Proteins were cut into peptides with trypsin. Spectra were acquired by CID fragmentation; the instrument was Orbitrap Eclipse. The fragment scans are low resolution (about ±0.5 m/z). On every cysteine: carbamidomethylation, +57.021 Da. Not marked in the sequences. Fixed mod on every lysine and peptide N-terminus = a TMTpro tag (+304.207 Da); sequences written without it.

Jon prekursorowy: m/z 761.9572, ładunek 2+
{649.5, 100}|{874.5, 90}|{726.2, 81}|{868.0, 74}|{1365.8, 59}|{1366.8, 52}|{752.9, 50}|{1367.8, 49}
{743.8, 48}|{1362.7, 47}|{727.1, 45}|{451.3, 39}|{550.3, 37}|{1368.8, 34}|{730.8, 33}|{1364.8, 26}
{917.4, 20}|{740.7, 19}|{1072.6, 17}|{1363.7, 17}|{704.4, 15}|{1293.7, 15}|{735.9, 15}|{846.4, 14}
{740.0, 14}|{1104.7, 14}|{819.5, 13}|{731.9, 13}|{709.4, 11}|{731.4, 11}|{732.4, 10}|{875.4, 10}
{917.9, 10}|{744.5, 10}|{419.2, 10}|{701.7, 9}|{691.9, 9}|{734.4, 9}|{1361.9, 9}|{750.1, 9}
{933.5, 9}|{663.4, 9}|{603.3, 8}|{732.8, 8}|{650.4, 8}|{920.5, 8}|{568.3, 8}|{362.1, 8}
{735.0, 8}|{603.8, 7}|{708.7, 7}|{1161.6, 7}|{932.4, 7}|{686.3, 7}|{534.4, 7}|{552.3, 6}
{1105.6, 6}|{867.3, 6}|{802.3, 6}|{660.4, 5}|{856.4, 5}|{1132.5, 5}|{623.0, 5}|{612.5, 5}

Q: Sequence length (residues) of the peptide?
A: The peptide is 10 residues long.

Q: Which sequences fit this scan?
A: GGPSTGLPTK
Probability: 99%

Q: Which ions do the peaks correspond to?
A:
m/z 362.1: b1
m/z 419.2: b2
m/z 451.3: y1
m/z 534.4: y2-H2O
m/z 552.3: y2
m/z 603.3: b4
m/z 649.5: y3
m/z 650.4: y3 M+1
m/z 686.3: b5-H2O
m/z 704.4: b5
m/z 744.5: y4-H2O
m/z 752.9: parent-H2O++
m/z 819.5: y5
m/z 856.4: b7-H2O
m/z 874.5: b7
m/z 875.4: b7 M+1
m/z 920.5: y6
m/z 1072.6: b9
m/z 1104.7: y8
m/z 1105.6: y8 M+1
m/z 1161.6: y9

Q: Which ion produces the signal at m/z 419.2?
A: The m/z 419.2 peak is b2, meaning the first 2 residues (GG), charge 1+.

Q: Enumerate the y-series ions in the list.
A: y1, y2, y3, y5, y6, y8 and y9.